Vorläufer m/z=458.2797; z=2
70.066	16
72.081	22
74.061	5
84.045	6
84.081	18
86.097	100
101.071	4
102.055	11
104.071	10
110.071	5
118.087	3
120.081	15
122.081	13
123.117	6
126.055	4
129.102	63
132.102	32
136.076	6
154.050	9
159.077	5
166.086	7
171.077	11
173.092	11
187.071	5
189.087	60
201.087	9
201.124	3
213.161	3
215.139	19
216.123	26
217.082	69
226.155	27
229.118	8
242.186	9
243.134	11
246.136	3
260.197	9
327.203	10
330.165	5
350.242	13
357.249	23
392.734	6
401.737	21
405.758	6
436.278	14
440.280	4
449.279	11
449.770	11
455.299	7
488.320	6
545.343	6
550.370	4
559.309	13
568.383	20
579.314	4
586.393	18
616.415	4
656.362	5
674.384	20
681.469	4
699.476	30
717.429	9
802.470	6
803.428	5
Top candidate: SELKTPKL 99%
PTMs: none; Chemical formula: C41H74N10O13; Theoretical neutral mass: 914.5437 Da; Precursor error: +1.3 ppm; Intensity explained: 62%; Backbone bonds with an ion: 5 of 7; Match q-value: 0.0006; Observed mass: 914.545 Da; Residues whose order the peaks leave open: S1-E2, K4-T5
Ions assigned:
70.066	16 (imm. P)
72.081	22 (unknown)
74.061	5 (imm. T)
84.045	6 (imm. E-H2O)
84.081	18 (imm. K-NH3)
86.097	100 (imm. L/I)
101.071	4 (unknown)
102.055	11 (imm. E)
104.071	10 (unknown)
110.071	5 (unknown)
118.087	3 (unknown)
120.081	15 (unknown)
122.081	13 (unknown)
123.117	6 (unknown)
126.055	4 (unknown)
129.102	63 (unknown)
132.102	32 (y1)
136.076	6 (unknown)
154.050	9 (unknown)
159.077	5 (unknown)
166.086	7 (unknown)
171.077	11 (unknown)
173.092	11 (unknown)
187.071	5 (unknown)
189.087	60 (a2)
201.087	9 (unknown)
201.124	3 (unknown)
213.161	3 (unknown)
215.139	19 (internal-EL-CO)
216.123	26 (unknown)
217.082	69 (b2)
226.155	27 (internal-PK)
229.118	8 (unknown)
242.186	9 (y2-H2O)
243.134	11 (internal-EL)
246.136	3 (unknown)
260.197	9 (y2)
327.203	10 (internal-KTP)
330.165	5 (b3)
350.242	13 (y6++)
357.249	23 (y3)
392.734	6 (b7++)
401.737	21 (unknown)
405.758	6 (y7-H2O++)
436.278	14 (unknown)
440.280	4 (unknown)
449.279	11 (precursor-H2O++)
449.770	11 (precursor-NH3++)
455.299	7 (internal-KTPK)
488.320	6 (unknown)
545.343	6 (unknown)
550.370	4 (unknown)
559.309	13 (b5)
568.383	20 (y5-H2O)
579.314	4 (unknown)
586.393	18 (y5)
616.415	4 (unknown)
656.362	5 (b6)
674.384	20 (unknown)
681.469	4 (y6-H2O)
699.476	30 (y6)
717.429	9 (unknown)
802.470	6 (unknown)
803.428	5 (unknown)

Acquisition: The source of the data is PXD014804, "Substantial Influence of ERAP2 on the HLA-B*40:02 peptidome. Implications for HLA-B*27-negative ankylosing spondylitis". Organism(s): Homo sapiens. Sample conditions: strain: HMy2.C1R transfected with HLA-B*40:02; material: B lymphoblastoid cells; extract: HLA class I-bound peptides (W6/32 immunoaffinity, acid elution). The analysis was done without digesting the sample with a protease. Run on Q Exactive, fragmented with HCD.